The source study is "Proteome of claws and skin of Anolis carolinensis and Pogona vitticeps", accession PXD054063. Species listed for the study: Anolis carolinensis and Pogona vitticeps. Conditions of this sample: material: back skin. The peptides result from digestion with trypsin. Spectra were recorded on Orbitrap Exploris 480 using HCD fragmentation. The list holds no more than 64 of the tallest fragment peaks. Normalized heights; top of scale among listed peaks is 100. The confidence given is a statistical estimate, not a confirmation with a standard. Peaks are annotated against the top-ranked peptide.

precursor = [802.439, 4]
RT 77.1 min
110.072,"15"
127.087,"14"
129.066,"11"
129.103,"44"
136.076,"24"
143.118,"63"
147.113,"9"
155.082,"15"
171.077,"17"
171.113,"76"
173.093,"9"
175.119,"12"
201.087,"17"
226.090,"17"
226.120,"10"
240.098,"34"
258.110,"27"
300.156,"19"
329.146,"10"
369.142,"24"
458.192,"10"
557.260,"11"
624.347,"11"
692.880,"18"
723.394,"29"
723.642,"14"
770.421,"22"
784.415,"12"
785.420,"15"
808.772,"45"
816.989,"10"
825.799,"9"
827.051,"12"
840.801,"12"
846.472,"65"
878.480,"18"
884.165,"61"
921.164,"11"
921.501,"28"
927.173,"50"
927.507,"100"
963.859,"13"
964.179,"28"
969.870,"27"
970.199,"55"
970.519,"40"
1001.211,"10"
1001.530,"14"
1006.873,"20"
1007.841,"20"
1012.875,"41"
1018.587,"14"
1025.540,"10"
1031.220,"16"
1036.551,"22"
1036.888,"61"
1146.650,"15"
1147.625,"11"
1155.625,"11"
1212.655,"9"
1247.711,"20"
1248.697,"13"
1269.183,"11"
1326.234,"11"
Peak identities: 110.07 -> imm H | 129.10 -> y1-18 | 143.12 -> a2 | 147.11 -> y1 | 171.11 -> b2 | 173.09 -> internal AE-28 | 201.09 -> internal AE | 240.10 -> internal EQ-18 | 258.11 -> internal EQ | 300.16 -> b3 | 329.15 -> internal AEQ | 458.19 -> internal AEQE | 557.26 -> b5 | 624.35 -> y11^2 | 692.88 -> y12^2 | 770.42 -> y20^3 | 808.77 -> y21^3 | 846.47 -> y22^3 | 884.17 -> y23^3 | 927.17 -> y24^3 | 927.51 -> y24^3+i | 969.87 -> y25^3 | 970.20 -> y25^3+i | 1012.88 -> y26^3 | 1018.59 -> y9 | 1036.55 -> y27^3 | 1036.89 -> y27^3+i | 1146.65 -> y10 | 1212.66 -> y21^2 | 1247.71 -> y11 | 1269.18 -> y22^2
Call: VAEQELLDAS[Formyl]ERVQLLHTQNTSLINTKK (confidence 0.35)
Precursor neutral mass: 3205.727 Da